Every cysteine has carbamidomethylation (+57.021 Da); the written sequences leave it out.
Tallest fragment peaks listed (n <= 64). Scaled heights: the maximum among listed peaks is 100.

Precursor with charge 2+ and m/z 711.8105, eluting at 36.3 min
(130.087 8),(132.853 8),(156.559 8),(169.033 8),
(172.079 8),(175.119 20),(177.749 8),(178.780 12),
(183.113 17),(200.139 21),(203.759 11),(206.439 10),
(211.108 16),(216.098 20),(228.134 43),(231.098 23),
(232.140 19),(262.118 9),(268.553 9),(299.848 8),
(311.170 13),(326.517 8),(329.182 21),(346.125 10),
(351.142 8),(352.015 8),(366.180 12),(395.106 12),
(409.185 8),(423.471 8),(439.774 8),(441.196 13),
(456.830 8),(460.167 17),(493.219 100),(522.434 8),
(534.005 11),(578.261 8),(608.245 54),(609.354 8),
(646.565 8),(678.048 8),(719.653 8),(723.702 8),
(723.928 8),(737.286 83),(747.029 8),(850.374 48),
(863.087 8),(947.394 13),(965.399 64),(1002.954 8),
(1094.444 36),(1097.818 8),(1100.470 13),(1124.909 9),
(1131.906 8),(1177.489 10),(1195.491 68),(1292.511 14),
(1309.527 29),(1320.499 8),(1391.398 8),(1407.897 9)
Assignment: INTEDLEDGTCR, 99%
Modifications: only the fixed ones | Formula: C55H91N17O25S | Calculated mass: 1421.6093 Da | Precursor error: -2.0 ppm | Bond coverage: 9 of 11 | From protein: Filamin-A (FLNA, P21333) | Position in protein: 2092-2103
Assignments: 175.119 (y1), 200.139 (a2), 211.108 (b2-17), 216.098 (int NT), 228.134 (b2), 231.098 (int TE), 311.170 (b3-18), 329.182 (b3), 346.125 (int TED), 441.196 (b4-17), 460.167 (int NTED), 493.219 (y4), 608.245 (y5), 737.286 (y6), 850.374 (y7), 947.394 (y8-18), 965.399 (y8), 1094.444 (y9), 1177.489 (y10-18), 1195.491 (y10), 1292.511 (y11-17), 1309.527 (y11)

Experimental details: The origin of the sample is Homo sapiens. The sample: clinical group: histologically normal; time: adult; material: colon; extract: basic reversed-phase peptide fractionation; method: basic reversed-phase fractionation, LTQ Orbitrap Elite; fraction: 14. Fragmentation technique: HCD.